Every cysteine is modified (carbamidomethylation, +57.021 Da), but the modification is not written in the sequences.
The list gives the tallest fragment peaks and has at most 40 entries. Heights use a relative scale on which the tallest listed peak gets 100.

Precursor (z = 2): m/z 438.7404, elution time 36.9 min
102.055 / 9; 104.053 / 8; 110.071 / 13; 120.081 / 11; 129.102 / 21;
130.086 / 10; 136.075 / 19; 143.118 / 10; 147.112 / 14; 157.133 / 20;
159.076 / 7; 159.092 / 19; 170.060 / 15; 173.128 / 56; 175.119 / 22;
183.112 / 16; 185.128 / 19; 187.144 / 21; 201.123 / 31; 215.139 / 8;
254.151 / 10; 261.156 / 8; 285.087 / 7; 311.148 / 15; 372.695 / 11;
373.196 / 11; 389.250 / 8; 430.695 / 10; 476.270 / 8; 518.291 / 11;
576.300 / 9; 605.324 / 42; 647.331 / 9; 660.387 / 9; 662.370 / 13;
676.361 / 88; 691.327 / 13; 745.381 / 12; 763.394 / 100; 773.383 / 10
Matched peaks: 175.119 -> y1; 389.250 -> y3; 518.291 -> y4; 605.324 -> y5; 676.361 -> y6; 763.394 -> y7; 201.123 -> b2; 745.381 -> y7-H2O; 373.196 -> y7-H2O^2; 183.112 -> b2-H2O; 254.151 -> b3-H2O; 173.128 -> a2; 159.076 -> int(SA); 187.144 -> int(TL-CO); 215.139 -> int(TL); 102.055 -> immonium E
Leading candidate: LSASETLR 0.99
Elemental formula: C36H65N11O14; Calculated mass: 875.4712 Da; Matched intensity: 60%; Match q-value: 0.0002; Precursor neutral mass: 875.466 Da

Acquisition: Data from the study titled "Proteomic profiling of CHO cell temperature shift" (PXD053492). The sample under study is from Cricetulus griseus. The proteins were cleaved with trypsin. Acquisition: HCD on Orbitrap Eclipse.